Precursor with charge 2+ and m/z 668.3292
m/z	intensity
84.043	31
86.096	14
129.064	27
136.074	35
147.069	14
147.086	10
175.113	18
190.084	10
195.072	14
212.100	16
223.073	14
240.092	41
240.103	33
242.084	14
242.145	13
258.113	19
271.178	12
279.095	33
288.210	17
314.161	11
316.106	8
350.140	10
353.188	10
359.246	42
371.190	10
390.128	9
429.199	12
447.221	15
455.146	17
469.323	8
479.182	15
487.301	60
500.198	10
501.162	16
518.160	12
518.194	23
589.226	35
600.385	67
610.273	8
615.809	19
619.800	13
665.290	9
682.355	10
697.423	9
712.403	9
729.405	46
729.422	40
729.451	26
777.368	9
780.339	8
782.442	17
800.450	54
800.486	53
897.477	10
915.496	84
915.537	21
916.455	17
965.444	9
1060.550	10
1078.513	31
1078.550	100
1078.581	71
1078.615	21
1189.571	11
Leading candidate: EQYDAELQALR (prob. 0.99)
Precursor error: -2.1 ppm
Intensity explained: 47%
Bond coverage: 7 of 10
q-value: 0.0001
Fragment annotation: 359.25 [y3 +ALR], 487.30 [y4 +Q], 600.39 [y5 +L], 729.42 [y6 +E], 800.45 [y7 +A], 915.50 [y8 +D], 1078.55 [y9 +Y], 258.11 [b2 +EQ], 271.18 [y2-NH3], 712.40 [y6-NH3], 782.44 [y7-H2O], 897.48 [y8-H2O], 1060.55 [y9-H2O], 1189.57 [y10-NH3], 518.19 [b4-H2O], 589.23 [b5-H2O], 429.20 [int. DAEL], 479.18 [int. YDAE], 84.04 [Imm-E-H2O], 86.10 [Imm-L/I], 136.07 [Imm-Y]

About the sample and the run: Organism: Homo sapiens. Shotgun proteome profiling of a human induced pluripotent stem cell line using a long monolithic silica C18 column without prefractionation. Replicate injections were measured to build a protein database; no experimental comparison is designed. The sample: material: induced pluripotent stem cells; strain: 32R1-P32. The proteins had been digested by trypsin. For these measurements the instrument was TripleTOF 5600.